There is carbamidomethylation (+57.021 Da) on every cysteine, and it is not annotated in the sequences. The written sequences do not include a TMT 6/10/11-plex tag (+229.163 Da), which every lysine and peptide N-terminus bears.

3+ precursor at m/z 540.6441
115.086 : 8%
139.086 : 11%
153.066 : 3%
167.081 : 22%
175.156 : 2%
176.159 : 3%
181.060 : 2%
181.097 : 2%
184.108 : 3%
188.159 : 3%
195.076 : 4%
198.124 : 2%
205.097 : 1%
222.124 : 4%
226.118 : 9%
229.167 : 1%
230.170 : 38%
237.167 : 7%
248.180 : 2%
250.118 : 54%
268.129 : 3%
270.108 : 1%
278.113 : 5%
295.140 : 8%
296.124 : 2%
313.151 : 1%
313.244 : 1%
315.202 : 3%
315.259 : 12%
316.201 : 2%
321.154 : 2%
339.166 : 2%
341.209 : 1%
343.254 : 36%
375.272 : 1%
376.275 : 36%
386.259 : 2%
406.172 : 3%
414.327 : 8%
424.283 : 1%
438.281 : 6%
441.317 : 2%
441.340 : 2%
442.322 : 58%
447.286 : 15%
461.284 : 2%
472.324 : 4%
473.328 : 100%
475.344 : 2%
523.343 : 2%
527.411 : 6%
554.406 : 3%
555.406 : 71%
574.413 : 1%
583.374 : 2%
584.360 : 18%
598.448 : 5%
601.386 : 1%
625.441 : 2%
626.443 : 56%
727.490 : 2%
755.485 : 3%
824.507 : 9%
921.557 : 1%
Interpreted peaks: [(376.275, "y1"), (473.328, "y2"), (237.167, "y2 2+"), (601.386, "y3"), (343.254, "b1"), (442.322, "b2"), (555.406, "b3"), (626.443, "b4"), (755.485, "b5"), (583.374, "y3-H2O"), (584.360, "y3-NH3"), (341.209, "y4-NH3 2+"), (824.507, "b6-H3PO4"), (921.557, "b7-H3PO4"), (315.259, "a1"), (414.327, "a2"), (527.411, "a3"), (598.448, "a4"), (727.490, "a5"), (198.124, "internal-PQ-CO"), (226.118, "internal-PQ"), (230.170, "intact tag")]
Candidates:
- LVLAES[Phospho]PQPK (99%)
Chemical formula: C65[13C]8H125N14[15N]2O22P | Calculated monoisotopic mass: 1618.9101 Da | Bonds covered: 8 of 9 | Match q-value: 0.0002 | From protein: Protein FAM193A (FAM193A, P78312) | Protein positions: 1139-1148 | Taxon: Homo sapiens

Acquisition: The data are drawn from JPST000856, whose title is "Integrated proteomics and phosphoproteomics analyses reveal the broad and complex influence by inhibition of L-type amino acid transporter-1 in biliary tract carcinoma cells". The analysed material came from Homo sapiens. Recorded for this sample: strain: KKU-213; material: biliary tract cancer cells; extract: IMAC phosphopeptide enrichment. Digested with trypsin. MS used: Q Exactive.